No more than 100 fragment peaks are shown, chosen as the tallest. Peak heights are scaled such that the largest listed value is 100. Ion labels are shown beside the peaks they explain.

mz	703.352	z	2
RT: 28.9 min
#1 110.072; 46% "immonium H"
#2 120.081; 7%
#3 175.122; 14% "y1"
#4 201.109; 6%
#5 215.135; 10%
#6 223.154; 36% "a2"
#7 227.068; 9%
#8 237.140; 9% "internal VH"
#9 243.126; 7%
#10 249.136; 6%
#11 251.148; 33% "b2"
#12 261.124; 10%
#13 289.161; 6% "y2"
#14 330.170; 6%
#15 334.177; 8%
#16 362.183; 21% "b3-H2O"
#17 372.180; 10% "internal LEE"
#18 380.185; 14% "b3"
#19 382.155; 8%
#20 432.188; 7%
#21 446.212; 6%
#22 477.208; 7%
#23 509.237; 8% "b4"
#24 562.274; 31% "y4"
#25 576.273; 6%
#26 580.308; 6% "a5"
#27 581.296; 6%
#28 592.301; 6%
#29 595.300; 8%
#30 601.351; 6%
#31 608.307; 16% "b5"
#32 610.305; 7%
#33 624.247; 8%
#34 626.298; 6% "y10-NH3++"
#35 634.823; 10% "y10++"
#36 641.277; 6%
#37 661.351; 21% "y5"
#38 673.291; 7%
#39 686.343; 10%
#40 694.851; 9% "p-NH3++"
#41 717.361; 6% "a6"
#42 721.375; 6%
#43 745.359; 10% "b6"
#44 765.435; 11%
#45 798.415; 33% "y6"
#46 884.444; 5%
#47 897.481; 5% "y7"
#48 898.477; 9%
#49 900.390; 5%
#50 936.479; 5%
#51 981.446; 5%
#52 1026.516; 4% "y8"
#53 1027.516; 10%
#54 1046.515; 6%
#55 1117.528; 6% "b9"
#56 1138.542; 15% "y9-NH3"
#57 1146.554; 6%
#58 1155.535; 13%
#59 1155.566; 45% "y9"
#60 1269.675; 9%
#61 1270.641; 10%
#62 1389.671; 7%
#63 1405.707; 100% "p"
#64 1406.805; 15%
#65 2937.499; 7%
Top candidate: HLEEVHVC(cam)LNR [secure, 99%]
Mods: carbamidomethylation on C8
Molecular formula: C59H96N20O18S
Theoretical neutral mass: 1404.6932 Da
Matched intensity: 64%
Peptide ends: one end was not made by the enzyme
Order not shown by the fragments: C8-L9

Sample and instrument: The origin of the sample is Schistosoma haematobium. Conditions of this sample: run type: fraction series; strain: Egyptian strain; extract: OFFGEL fraction, trypsin digest; fraction: 14. For digestion, trypsin was used. Run on TripleTOF 5600.